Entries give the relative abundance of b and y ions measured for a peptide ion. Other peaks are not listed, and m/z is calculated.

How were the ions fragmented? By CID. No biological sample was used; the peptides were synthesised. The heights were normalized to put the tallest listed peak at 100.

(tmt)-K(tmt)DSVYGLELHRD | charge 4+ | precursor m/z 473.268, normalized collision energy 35
* m=214.106;h=7 = y3++
* m=270.648;h=18 = y4++
* m=290.146;h=8 = y2
* m=294.218;h=4 = b1++
* m=335.169;h=3 = y5++
* m=351.731;h=11 = b2++
* m=391.711;h=6 = y6++
* m=395.247;h=4 = b3++
* m=420.222;h=3 = y7++
* m=427.205;h=38 = y3
* m=435.214;h=1 = y11+++
* m=444.781;h=56 = b4++
* m=501.754;h=2 = y8++
* m=526.313;h=14 = b5++
* m=534.308;h=6 = b10+++
* m=540.289;h=37 = y4
* m=554.824;h=96 = b6++
* m=586.342;h=1 = b11+++
* m=594.804;h=4 = y10++
* m=611.366;h=76 = b7++
* m=652.318;h=5 = y11++
* m=669.331;h=22 = y5
* m=675.887;h=100 = b8++
* m=732.429;h=10 = b9++
* m=782.416;h=1 = y6
* m=839.437;h=3 = y7

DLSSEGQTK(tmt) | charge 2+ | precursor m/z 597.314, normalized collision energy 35
* m=229.118;h=18 = b2
* m=316.150;h=13 = b3
* m=376.276;h=84 = y1
* m=403.182;h=11 = b4
* m=439.743;h=21 = y6++
* m=477.323;h=100 = y2
* m=483.259;h=75 = y7++
* m=532.225;h=43 = b5
* m=539.801;h=31 = y8++
* m=589.246;h=69 = b6
* m=605.382;h=22 = y3
* m=662.403;h=94 = y4
* m=717.305;h=49 = b7
* m=791.446;h=30 = y5
* m=818.353;h=42 = b8
* m=878.478;h=39 = y6
* m=965.510;h=15 = y7

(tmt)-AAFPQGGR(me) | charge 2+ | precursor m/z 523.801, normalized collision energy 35
* m=189.135;h=37 = y1
* m=216.122;h=1 = y4++
* m=246.156;h=2 = y2
* m=264.648;h=3 = y5++
* m=301.207;h=44 = b1
* m=303.178;h=7 = y3
* m=338.182;h=4 = y6++
* m=372.244;h=100 = b2
* m=373.701;h=27 = y7++
* m=431.236;h=3 = y4
* m=519.313;h=46 = b3
* m=528.289;h=7 = y5
* m=616.366;h=8 = b4
* m=675.357;h=40 = y6
* m=744.424;h=41 = b5
* m=746.394;h=69 = y7
* m=801.446;h=25 = b6
* m=858.467;h=66 = b7

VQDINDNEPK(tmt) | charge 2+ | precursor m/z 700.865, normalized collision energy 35
* m=228.134;h=4 = b2
* m=343.161;h=11 = b3
* m=376.276;h=6 = y1
* m=456.245;h=6 = b4
* m=473.328;h=100 = y2
* m=529.788;h=2 = y7++
* m=570.288;h=4 = b5
* m=587.301;h=5 = y8++
* m=602.371;h=14 = y3
* m=651.330;h=5 = y9++
* m=685.315;h=8 = b6
* m=716.414;h=13 = y4
* m=799.358;h=4 = b7
* m=831.441;h=12 = y5
* m=928.401;h=22 = b8
* m=945.484;h=27 = y6
* m=1058.568;h=5 = y7
* m=1173.595;h=13 = y8

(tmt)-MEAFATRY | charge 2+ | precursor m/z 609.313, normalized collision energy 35
* m=182.081;h=1 = y1
* m=329.171;h=1 = y5++
* m=338.182;h=4 = y2
* m=361.211;h=13 = b1
* m=439.230;h=3 = y3
* m=490.253;h=34 = b2
* m=510.267;h=9 = y4
* m=518.776;h=100 = b7++
* m=561.290;h=21 = b3
* m=657.336;h=8 = y5
* m=708.359;h=38 = b4
* m=728.373;h=36 = y6
* m=779.396;h=42 = b5
* m=857.415;h=23 = y7
* m=880.444;h=19 = b6

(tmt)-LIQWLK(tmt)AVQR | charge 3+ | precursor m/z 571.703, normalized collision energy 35
* m=175.119;h=8 = y1
* m=303.178;h=3 = y2
* m=343.254;h=20 = b1
* m=402.246;h=3 = y3
* m=415.774;h=4 = y5++
* m=456.338;h=20 = b2
* m=472.316;h=8 = y6++
* m=473.283;h=11 = y4
* m=565.356;h=7 = y7++
* m=584.397;h=22 = b3
* m=620.913;h=71 = b6++
* m=629.385;h=23 = y8++
* m=656.431;h=70 = b7++
* m=685.927;h=61 = y9++
* m=705.966;h=65 = b8++
* m=770.476;h=100 = b4
* m=830.541;h=7 = y5
* m=883.560;h=7 = b5
* m=943.625;h=4 = y6
* m=1129.704;h=3 = y7
* m=1257.763;h=1 = y8